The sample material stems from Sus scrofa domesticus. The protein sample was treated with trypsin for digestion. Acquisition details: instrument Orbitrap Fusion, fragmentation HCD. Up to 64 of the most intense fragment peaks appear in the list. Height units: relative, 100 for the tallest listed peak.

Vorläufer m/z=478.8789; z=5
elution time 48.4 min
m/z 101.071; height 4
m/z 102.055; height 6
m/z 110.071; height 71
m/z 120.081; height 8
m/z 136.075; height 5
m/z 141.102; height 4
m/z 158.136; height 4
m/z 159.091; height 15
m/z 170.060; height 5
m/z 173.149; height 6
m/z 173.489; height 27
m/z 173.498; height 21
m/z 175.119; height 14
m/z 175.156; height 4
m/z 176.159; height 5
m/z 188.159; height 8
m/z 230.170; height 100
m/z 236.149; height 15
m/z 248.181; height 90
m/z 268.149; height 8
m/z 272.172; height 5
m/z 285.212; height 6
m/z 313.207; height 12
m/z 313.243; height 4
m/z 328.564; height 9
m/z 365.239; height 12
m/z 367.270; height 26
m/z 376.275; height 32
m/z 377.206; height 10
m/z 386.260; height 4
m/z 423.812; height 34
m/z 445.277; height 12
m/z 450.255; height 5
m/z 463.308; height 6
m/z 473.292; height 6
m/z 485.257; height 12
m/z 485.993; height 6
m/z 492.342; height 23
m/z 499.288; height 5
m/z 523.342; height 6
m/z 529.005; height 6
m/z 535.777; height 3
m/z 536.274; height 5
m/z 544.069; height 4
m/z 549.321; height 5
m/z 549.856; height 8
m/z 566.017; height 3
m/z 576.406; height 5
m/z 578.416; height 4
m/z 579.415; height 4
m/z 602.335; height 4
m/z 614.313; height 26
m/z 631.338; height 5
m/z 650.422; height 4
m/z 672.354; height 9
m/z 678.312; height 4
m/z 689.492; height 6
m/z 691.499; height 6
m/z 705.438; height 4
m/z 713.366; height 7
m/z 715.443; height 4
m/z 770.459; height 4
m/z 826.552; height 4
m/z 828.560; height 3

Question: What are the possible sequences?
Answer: (tmt)-M(ox)WDQEK(tmt)DHLK(tmt)K(tmt)
Reliability: 0.99

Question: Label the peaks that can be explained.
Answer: 101.07 [immonium Q], 102.06 [immonium E], 110.07 [immonium H], 159.09 [immonium W], 230.17 [intact tag], 328.56 [y4^3], 367.27 [y2^2], 376.28 [y1], 377.21 [b1], 423.81 [y3^2], 485.99 [y6^3], 492.34 [y4^2], 499.29 [b2-CH4SO], 529.01 [y7^3], 549.86 [y5^2], 602.34 [int EK(tmt)D], 614.31 [b3-CH4SO], 678.31 [b3]

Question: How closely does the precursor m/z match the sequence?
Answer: Referenced to the computed m/z of 478.8793, the error is -0.8 ppm.